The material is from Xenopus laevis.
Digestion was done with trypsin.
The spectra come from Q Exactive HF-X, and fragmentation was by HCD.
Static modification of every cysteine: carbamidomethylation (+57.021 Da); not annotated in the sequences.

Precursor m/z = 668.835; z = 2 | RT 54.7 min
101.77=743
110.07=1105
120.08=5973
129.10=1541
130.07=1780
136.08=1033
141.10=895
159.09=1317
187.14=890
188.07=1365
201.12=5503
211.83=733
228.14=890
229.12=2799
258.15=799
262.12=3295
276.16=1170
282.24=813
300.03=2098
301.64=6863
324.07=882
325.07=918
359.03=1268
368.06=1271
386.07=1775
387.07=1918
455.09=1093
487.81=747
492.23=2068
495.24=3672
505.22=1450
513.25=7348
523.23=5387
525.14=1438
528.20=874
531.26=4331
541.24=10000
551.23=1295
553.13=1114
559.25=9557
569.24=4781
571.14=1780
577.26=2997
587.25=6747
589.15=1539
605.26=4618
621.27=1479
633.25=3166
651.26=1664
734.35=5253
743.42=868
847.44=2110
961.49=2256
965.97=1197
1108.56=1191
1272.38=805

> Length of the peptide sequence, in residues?
It has 11 residues.

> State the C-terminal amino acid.
K = lysine.

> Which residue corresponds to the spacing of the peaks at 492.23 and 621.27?
They sit 129.04 apart, and that matches glutamate (E) (residue mass 129.04).

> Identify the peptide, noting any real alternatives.
DLFNIIESEEK
Confidence: 99%

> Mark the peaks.
imm F: 120.08
y1-H2O: 129.10
a2: 201.12
b2: 229.12
y2-H2O: 258.15
y2: 276.16
y4: 492.23
y5: 621.27
y6: 734.35
y7: 847.44
y8: 961.49
y9: 1108.56

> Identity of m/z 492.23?
m/z: 492.23 | Ion: y4 | Description: the last 4 residues (SEEK), charge 1+

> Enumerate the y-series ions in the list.
y2, y4, y5, y6, y7, y8 and y9.